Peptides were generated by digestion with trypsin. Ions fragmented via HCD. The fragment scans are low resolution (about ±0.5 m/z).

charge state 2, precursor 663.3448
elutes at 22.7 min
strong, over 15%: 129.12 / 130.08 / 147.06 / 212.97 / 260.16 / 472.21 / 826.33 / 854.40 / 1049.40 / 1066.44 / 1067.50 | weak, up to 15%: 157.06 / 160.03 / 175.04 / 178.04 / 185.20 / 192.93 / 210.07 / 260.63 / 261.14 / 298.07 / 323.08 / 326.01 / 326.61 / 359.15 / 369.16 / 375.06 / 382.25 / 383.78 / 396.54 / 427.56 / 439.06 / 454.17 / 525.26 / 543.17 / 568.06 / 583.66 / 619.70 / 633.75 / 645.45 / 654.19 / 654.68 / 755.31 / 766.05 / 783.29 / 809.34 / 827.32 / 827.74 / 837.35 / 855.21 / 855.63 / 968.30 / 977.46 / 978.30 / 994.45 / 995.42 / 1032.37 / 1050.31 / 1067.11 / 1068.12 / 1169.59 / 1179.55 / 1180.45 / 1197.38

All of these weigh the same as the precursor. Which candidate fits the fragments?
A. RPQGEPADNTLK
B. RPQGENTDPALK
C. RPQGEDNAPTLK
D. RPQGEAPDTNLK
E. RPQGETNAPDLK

Option: E; peptide: RPQGETNAPDLK.

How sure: confident, 99%
Marked peaks: a1+ or y1-H2O+ at 129.12, y1+ at 147.06, y2+ at 260.16, y3+ at 375.06, b3+ at 382.25, b4+ at 439.06, y4-H2O+ at 454.17, y4+ at 472.21, y5-H2O+ at 525.26, y5+ at 543.17, precursor-H2O++ at 654.19, a7+ at 755.31, b7+ at 783.29, a8+ at 826.33, b8-NH3+ at 837.35, b8+ at 854.40, b8+ 13C at 855.21, b10-NH3+ at 1049.40, b10-NH3+ 13C at 1050.31, b10+ at 1066.44, y11+ at 1169.59, b11+ at 1179.55, b11+ 13C at 1180.45